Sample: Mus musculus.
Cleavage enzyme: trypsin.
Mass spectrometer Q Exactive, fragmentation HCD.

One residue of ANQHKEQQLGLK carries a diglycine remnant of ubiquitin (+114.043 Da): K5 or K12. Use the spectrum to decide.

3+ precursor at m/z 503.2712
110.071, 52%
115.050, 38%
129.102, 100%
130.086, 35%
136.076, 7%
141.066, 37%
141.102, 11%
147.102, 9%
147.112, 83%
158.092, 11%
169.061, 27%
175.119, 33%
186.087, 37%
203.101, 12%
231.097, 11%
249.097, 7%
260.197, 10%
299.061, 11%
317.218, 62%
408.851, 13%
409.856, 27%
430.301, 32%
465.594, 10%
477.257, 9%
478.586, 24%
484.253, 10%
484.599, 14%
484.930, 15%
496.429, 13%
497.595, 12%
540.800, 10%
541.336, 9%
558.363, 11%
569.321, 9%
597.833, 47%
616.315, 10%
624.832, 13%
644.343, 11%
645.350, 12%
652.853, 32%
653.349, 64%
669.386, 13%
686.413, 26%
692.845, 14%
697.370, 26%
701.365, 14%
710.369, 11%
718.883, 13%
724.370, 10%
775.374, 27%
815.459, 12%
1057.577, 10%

y1 at 147.112, y3 at 317.218 and y4 at 430.301: consistent with K5, not with K12. The residue carrying it is K5: ANQHK(gg)EQQLGLK.

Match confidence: 0.99
Peak labels: y1-H2O 129.102, y1 147.112, y10-NH3++ 653.349, y3 317.218, imm H 110.071, y9++ 597.833, b2 186.087, y1-NH3 130.086, y10-H2O++ 652.853, y4 430.301, b2-NH3 169.061, y6 686.413, y6-NH3 669.386, y11++ 718.883, precursor-NH3+++ 497.595, y7 815.459, y5 558.363, y11-NH3++ 710.369, a2 158.092, y2 260.197, y5-NH3 541.336